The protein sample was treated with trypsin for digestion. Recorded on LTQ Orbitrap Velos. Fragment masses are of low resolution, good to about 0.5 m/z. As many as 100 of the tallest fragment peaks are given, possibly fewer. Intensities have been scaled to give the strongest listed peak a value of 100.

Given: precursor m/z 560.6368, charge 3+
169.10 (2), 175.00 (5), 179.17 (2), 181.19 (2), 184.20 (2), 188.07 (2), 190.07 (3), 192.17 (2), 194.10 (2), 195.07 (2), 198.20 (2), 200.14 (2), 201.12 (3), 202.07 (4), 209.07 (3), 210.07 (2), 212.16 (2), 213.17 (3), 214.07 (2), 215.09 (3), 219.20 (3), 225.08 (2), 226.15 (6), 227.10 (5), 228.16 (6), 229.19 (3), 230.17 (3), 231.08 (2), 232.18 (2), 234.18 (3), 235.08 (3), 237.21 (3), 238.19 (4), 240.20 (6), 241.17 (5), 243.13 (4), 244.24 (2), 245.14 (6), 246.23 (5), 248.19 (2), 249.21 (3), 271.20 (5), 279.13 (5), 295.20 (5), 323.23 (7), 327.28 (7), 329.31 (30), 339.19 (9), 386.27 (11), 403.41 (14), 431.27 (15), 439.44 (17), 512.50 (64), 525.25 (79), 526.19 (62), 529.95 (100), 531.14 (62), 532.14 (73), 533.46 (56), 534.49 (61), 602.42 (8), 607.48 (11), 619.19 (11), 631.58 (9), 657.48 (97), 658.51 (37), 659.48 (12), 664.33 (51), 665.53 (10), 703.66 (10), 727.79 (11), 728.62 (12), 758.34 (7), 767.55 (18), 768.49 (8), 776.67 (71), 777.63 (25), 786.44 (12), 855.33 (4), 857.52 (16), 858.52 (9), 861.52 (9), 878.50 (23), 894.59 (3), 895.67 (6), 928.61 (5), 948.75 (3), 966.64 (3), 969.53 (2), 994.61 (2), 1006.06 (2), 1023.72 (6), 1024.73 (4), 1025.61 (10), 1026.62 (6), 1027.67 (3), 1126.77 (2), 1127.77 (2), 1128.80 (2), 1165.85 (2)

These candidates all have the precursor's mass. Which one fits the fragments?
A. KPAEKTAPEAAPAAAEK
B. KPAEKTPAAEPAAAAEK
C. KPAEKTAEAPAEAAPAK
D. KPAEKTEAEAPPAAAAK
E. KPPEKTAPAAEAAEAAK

Answer: B, KPAEKTPAAEPAAAAEK.

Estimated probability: 99%
Peak annotations: y7 657.48 | y8 +E 786.44 | y9 +A 857.52 | y10 +A 928.61 | y11 +P 1025.61 | y12 +T 1126.77 | y15^2 +AEK 727.79 | y16^2 +P 776.67 | b2 +KP 226.15 | b9 894.59 | b10 +E 1023.72 | b10^2 512.50 | b8-18^2 403.41 | a2 198.20 | y7^2 or y3-18 329.31 | b16^2 or y16-18^2 767.55 | y7 M+1 658.51 | y9 M+1 858.52 | b10 M+1 1024.73 | y11 M+1 1026.62 | y12 M+1 1127.77